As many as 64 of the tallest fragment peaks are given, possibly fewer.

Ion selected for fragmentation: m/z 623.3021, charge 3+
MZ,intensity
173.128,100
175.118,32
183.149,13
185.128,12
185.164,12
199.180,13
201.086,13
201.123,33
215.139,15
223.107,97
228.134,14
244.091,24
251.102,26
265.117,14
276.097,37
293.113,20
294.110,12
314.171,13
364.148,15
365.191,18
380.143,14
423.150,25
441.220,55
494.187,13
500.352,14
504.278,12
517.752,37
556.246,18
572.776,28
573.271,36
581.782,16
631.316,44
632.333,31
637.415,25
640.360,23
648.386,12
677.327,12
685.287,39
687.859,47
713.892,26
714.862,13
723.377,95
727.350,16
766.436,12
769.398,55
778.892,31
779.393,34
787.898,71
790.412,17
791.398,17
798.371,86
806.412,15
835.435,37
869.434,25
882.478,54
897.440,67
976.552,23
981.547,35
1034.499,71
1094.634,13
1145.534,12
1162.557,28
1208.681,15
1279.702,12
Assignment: [Carbamyl]-SYEALVQHVIEDHER - high, 99%
Monoisotopic mass: 1866.8860 Da; Precursor error: -0.8 ppm; Explained intensity: 57%; Backbone bonds with an ion: 13 of 14; Protein's organism: Homo sapiens; Observed mass: 1866.884 Da; Residues the ladder does not order: H13-E14
Peak assignments: 175.12 y1; 441.22 y3; 556.25 y4; 685.29 y5; 798.37 y6; 897.44 y7; 1034.50 y8; 517.75 y8^2+; 1162.56 y9; 581.78 y9^2+; 631.32 y10^2+; 687.86 y11^2+; 723.38 y12^2+; 787.90 y13^2+; 869.43 y14^2+; 294.11 b2; 423.15 b3; 494.19 b4; 1145.53 y9-17; 572.78 y9-18^2+; 573.27 y9-17^2+; 714.86 y12-17^2+; 778.89 y13-18^2+; 276.10 b2-18; 185.13 internal AL; 201.09 internal EA; 228.13 internal VQ; 265.12 internal YE-28; 293.11 internal YE; 314.17 internal EAL; 364.15 internal YEA; 365.19 internal VQH; 779.39 y13-18^2+ isotope

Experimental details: The sample was prepared from Homo sapiens. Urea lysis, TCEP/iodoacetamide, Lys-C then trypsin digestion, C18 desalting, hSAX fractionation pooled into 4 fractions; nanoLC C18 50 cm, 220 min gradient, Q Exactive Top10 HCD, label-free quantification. Sample conditions: strain: NB4; material: cells; medium: RPMI-1640; method: label-free nanoLC-MS/MS, Q Exactive, Top10 HCD. The digesting enzyme was trypsin. Note that fragmentation was by HCD.